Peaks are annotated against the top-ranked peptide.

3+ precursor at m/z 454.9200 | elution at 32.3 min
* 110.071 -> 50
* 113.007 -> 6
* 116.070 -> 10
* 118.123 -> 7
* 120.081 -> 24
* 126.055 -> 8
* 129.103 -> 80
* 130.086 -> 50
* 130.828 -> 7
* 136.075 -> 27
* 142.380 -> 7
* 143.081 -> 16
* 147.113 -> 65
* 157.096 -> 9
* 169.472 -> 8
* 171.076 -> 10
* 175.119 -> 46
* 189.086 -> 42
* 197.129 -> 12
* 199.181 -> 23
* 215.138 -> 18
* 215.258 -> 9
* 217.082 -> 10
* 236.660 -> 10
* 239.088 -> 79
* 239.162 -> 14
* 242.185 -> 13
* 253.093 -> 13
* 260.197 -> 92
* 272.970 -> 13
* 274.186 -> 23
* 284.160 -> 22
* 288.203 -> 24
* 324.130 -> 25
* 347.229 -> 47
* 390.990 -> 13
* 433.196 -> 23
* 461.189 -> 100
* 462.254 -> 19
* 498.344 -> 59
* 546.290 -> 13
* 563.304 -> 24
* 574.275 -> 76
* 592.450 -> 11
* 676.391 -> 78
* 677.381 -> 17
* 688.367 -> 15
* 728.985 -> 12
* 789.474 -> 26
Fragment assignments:
147.113  y1
260.197  y2
347.229  y3
462.254  y4
563.304  y5
676.391  y6
789.474  y7
253.093  b2
324.130  b3
461.189  b4
574.275  b5
129.103  y1-H2O
130.086  y1-NH3
242.185  y2-H2O
433.196  a4
189.086  internal TN(deam)-CO
197.129  internal IT-H2O
215.138  internal IT
217.082  internal TN(deam)
110.071  H immonium
What it could be:
#1 HDAHLLITN(deam)SIK (strong, 90%)
Modified residues: deamidation on N9; Matched intensity: 62%; Backbone bonds with an ion: 10 of 11; From protein: AP-1 complex subunit gamma-like 2 (AP1G2, O75843); Protein's organism: Homo sapiens; Observed mass: 1361.738 Da; Stretches of unproven order: H1-D2

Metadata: The origin of the sample is Homo sapiens. Peptides were generated by digestion with trypsin. The peptide ions were fragmented by HCD.